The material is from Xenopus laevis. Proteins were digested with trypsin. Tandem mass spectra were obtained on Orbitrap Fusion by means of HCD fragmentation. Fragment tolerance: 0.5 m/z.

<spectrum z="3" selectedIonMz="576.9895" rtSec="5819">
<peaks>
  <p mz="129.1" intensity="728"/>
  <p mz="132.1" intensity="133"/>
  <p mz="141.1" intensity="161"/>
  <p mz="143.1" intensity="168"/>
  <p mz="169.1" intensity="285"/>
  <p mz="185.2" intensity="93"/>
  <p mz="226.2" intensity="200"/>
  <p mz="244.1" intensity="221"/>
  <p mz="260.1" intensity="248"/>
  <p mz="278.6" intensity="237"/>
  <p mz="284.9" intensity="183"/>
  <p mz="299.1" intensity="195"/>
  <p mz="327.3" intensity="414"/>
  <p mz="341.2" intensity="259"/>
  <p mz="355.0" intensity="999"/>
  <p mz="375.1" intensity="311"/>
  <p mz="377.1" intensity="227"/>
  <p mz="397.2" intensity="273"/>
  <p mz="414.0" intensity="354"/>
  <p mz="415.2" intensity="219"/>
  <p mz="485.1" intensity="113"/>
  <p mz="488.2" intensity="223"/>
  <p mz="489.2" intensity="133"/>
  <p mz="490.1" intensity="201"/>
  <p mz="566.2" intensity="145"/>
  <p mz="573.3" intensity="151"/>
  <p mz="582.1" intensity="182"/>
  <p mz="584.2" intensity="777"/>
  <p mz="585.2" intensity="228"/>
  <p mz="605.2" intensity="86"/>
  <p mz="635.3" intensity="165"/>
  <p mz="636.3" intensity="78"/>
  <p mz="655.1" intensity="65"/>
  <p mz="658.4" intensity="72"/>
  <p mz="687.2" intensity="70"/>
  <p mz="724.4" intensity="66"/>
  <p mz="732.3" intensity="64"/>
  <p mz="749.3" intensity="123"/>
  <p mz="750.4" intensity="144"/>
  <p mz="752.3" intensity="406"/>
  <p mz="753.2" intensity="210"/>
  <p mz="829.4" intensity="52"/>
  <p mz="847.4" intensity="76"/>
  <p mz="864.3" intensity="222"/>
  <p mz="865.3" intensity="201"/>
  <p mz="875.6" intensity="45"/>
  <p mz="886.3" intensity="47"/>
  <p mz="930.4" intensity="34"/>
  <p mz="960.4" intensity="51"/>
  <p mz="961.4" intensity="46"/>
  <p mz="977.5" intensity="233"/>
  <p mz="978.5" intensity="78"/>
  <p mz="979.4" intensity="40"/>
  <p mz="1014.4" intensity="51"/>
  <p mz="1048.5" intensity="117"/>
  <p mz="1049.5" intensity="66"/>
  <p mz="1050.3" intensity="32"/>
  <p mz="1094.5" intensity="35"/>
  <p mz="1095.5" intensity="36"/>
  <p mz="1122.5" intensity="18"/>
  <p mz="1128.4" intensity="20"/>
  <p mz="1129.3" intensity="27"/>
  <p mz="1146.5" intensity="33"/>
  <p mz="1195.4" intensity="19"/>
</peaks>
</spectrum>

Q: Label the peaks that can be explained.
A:
132.1 → y1 +L
260.1 → y2 +K
375.1 → y3 +D
488.2 → y4 +L
635.3 → y5 +F
749.3 → y6 +N
864.3 → y7 +D
977.5 → y8 +L
1048.5 → y9 +A
573.3 → y10^2 +P
299.1 → b3 +GLK
485.1 → b5 +EG
584.2 → b6 +V
341.2 → b7^2 +P
752.3 → b8 +A
377.1 → b8^2
1094.5 → b11 +LDN
732.3 → y6-17
960.4 → y8-17
1128.4 → y10-17
566.2 → b6-18
143.1 → a2
585.2 → b6 iso1
636.3 → y5 iso1
753.2 → b8 iso1
978.5 → y8 iso1
1049.5 → y9 iso1

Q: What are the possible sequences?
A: GLKEGVPALDNFLDKL - 0.99

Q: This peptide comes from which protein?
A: Elongation factor 2 (eef2.S, A0A8J0UBF2), residues 843 to 858; number of other genes with the same peptide: 1.

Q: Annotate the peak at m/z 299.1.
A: That peak, m/z 299.1, is b3: the first 3 residues (GLK), charge 1+.